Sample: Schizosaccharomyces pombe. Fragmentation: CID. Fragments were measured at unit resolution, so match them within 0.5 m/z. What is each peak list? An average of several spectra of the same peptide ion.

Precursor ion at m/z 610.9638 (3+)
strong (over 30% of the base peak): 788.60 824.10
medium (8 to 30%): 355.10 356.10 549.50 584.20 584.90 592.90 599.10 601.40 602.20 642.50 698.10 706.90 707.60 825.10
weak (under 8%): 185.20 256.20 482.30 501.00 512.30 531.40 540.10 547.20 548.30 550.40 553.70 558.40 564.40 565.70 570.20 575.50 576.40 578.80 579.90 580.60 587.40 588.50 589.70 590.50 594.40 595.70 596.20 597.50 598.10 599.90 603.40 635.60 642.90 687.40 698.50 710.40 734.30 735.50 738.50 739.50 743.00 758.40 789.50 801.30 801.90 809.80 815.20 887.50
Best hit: ALAYEGEPHEVAQNFR - 0.99
Modifications: none; Molecular formula: C81H119N23O26; Calculated monoisotopic mass: 1829.8697 Da; Intensity explained: 47%; Bonds covered: 6 of 15; From protein: Hsp70/Hsp90 co-chaperone cns1 (cns1, O13754); Protein positions: 53-68; Species: Schizosaccharomyces pombe
What each peak is:
185.20: b2
256.20: b3
548.30: b5
549.50: y9++ or b10++
564.40: y4
599.10: b11++
642.50: y11++
698.10: y12-H2O++ or b13++
706.90: y12++
788.60: y13++
824.10: y14++